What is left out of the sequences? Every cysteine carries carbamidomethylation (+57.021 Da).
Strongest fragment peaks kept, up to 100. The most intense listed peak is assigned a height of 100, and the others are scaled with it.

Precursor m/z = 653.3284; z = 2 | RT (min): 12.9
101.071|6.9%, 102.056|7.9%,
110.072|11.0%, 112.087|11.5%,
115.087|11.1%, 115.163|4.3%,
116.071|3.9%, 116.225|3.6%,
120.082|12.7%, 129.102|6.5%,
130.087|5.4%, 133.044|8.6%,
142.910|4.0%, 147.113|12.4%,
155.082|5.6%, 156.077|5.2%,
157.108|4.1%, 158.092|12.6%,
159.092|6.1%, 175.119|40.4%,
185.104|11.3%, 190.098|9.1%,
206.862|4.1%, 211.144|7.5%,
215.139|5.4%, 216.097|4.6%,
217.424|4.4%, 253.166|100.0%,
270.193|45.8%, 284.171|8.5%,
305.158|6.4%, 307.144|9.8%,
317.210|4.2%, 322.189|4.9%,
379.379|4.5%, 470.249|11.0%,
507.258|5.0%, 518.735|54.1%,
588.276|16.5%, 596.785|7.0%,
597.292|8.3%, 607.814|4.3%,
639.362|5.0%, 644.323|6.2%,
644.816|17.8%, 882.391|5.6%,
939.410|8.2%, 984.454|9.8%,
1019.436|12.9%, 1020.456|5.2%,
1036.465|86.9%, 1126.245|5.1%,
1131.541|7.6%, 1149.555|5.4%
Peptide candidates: {"IRPGSQCGQFR": 0.99}
Molecular formula: C54H88N20O16S
Calculated monoisotopic mass: 1304.6408 Da
Share of listed intensity explained: 72%
Backbone bonds with an ion: 7 of 10
Measured neutral mass: 1304.642 Da
Residues whose order the peaks leave open: S5-Q6, C7-Q9
Fragment matches:
  101.071 imm(Q)
  112.087 imm(R-NH3)
  120.082 imm(F)
  133.044 imm(C(cam))
  155.082 int(PG)
  157.108 y1-H2O
  158.092 y1-NH3
  175.119 y1
  216.097 int(SQ)
  253.166 b2-NH3
  270.193 b2
  305.158 y2-NH3
  322.189 y2
  518.735 y9++
  588.276 y10-NH3++
  596.785 y10++
  597.292 y10++ isotope
  639.362 b6
  644.323 prec-H2O++
  644.816 prec-NH3++
  882.391 y7
  939.410 y8
  1019.436 y9-NH3
  1036.465 y9
  1131.541 b10

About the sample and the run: Enzyme used for proteolysis: trypsin. Fragmentation was done with HCD.